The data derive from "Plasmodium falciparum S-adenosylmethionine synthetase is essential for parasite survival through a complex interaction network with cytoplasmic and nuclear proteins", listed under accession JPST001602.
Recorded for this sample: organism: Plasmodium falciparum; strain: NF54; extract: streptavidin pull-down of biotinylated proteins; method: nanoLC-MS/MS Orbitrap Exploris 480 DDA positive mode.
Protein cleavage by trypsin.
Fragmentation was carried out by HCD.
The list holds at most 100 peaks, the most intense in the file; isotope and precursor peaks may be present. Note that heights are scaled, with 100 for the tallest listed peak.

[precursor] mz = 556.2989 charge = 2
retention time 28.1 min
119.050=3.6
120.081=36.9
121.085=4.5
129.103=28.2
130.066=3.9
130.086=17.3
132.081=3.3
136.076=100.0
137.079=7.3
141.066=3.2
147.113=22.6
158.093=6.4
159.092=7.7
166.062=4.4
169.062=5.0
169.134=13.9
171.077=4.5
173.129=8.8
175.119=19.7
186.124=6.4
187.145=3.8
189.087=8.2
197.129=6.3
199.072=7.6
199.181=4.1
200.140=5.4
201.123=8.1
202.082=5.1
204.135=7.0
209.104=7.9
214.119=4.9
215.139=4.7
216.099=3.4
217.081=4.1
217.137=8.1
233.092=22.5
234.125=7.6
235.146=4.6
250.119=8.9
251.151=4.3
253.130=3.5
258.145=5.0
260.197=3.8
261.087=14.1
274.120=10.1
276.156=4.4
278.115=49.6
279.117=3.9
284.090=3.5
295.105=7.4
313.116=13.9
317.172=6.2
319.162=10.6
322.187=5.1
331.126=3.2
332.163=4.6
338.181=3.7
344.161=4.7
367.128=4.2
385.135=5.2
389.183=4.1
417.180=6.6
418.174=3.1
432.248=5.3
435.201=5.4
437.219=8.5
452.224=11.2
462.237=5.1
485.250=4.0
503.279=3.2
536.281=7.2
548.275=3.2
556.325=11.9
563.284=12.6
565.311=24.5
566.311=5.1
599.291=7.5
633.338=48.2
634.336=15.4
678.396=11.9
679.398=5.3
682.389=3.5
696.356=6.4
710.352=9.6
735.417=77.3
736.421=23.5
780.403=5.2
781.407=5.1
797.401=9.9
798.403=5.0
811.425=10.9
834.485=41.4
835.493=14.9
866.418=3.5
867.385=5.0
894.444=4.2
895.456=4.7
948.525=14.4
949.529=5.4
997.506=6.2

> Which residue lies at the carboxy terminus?
It is arginine (R).

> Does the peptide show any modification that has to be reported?
None.

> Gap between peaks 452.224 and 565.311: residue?
The gap amounts to 113.087; the matching residue is leucine or isoleucine (L/I) at residue mass 113.084.

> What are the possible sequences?
YNVGLINYR
Match probability: 99%
Runners-up: n/a

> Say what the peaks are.
136.076 -> immonium Y; 137.079 -> immonium Y 13C; 158.093 -> y1-17; 175.119 -> y1; 186.124 -> int NV-28; 214.119 -> int NV; 250.119 -> a2; 261.087 -> b2-17; 278.115 -> b2; 279.117 -> b2 13C; 338.181 -> y2; 417.180 -> b4-17; 435.201 -> y3-17; 452.224 -> y3; 565.311 -> y4; 566.311 -> y4 13C; 678.396 -> y5; 679.398 -> y5 13C; 735.417 -> y6; 736.421 -> y6 13C; 834.485 -> y7; 835.493 -> y7 13C; 948.525 -> y8; 949.529 -> y8 13C
Another precursor seems to contribute: ESNFPVFDR (2+, m/z 555.77): 217.081 -> b2; 331.126 -> b3; 536.281 -> y4; 633.338 -> y5; 780.403 -> y6; 894.444 -> y7